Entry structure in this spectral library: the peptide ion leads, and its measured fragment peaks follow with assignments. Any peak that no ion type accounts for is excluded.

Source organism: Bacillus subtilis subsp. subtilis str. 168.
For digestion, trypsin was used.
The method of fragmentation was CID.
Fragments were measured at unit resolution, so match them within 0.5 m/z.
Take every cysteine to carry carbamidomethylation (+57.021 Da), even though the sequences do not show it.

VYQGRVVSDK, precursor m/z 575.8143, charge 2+
-----
1) [235.05,243] a2
2) [262.09,124] y2
3) [263.13,137] b2
4) [331.21,36] y3-H2O
5) [349.11,441] y3
6) [444.67,324] y8²⁺
7) [448.24,84] y4 or b4
8) [526.40,1000] y9²⁺
9) [547.38,93] y5
10) [567.03,648] prec-H2O²⁺
11) [604.41,121] b5
12) [703.37,218] y6 or b6
13) [742.42,280] y7-H2O
14) [760.44,577] y7
15) [761.51,147] y7 iso1
16) [802.46,938] b7
17) [803.46,268] b7 iso1
18) [870.49,147] y8-H2O
19) [888.50,600] y8
20) [1004.53,689] b9
21) [1005.53,366] b9 iso1
-----
Posterior probability: 99%